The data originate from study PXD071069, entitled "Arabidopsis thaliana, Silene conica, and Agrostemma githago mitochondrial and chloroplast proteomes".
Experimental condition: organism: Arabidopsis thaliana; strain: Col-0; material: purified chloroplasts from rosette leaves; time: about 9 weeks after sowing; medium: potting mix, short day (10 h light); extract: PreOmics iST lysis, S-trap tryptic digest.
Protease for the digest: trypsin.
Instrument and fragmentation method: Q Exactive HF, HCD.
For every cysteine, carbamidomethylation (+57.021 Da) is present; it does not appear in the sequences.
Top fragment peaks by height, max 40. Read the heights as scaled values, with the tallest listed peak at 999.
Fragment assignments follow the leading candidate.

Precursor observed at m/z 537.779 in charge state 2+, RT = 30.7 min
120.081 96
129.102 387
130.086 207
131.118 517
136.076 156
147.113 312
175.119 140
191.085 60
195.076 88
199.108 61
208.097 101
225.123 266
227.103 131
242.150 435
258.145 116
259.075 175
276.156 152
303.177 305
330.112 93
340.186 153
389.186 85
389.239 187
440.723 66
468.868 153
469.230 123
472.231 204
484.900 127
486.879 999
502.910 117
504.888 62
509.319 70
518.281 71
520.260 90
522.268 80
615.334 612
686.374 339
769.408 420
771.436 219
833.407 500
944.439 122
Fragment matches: 129.102: y1-H2O | 130.086: y1-NH3 | 147.113: y1 | 199.108: internal-PE-CO | 225.123: b2-NH3 | 227.103: internal-PE | 242.150: b2 | 258.145: y2-H2O | 276.156: y2 | 340.186: internal-PEL | 389.186: b3 | 389.239: y3 | 469.230: internal-PELE | 472.231: y8-H2O²⁺ | 518.281: y4 | 615.334: y5 | 686.374: y6 | 769.408: y7-CH4SO | 833.407: y7 | 944.439: y8-NH3
Proposed peptide: LQM(ox)APELEK - firm
Modified residues: oxidation on M3; Formula: C46H79N11O16S; Cleavages seen: 7 of 8; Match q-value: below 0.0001; Precursor neutral mass: 1073.543 Da; Order not fixed by the main ion series: L1-Q2